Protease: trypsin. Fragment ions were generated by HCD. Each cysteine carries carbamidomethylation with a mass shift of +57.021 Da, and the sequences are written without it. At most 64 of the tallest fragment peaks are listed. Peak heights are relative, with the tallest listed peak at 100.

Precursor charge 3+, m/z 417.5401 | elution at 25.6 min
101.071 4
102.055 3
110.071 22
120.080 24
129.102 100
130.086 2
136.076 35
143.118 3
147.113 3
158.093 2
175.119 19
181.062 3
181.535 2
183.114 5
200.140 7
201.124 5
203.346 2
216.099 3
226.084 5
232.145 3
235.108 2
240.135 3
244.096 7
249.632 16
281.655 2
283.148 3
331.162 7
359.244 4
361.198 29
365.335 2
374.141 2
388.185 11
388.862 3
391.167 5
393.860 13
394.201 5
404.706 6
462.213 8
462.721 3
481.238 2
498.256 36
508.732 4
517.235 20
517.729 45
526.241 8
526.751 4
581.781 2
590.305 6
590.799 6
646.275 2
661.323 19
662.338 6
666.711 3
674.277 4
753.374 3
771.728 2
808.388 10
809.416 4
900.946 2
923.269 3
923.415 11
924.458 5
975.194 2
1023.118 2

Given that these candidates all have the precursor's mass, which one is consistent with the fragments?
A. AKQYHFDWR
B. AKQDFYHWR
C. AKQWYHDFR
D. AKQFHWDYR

It is B, AKQDFYHWR. How many b and y ions does each candidate match? 6 for A, 11 for B, 5 for C and 5 for D.

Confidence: high, 99%
Fragment assignments:
mz,ion
101.071,Q immonium
110.071,H immonium
120.080,F immonium
136.076,Y immonium
158.093,y1-NH3
175.119,y1
183.114,b2-NH3
200.140,b2
249.632,y3 2+
331.162,y4 2+
361.198,y2
393.860,y8 3+
462.213,y6 2+
498.256,y3
517.235,y7-H2O 2+
517.729,y7-NH3 2+
526.241,y7 2+
581.781,y8-NH3 2+
661.323,y4
808.388,y5
923.415,y6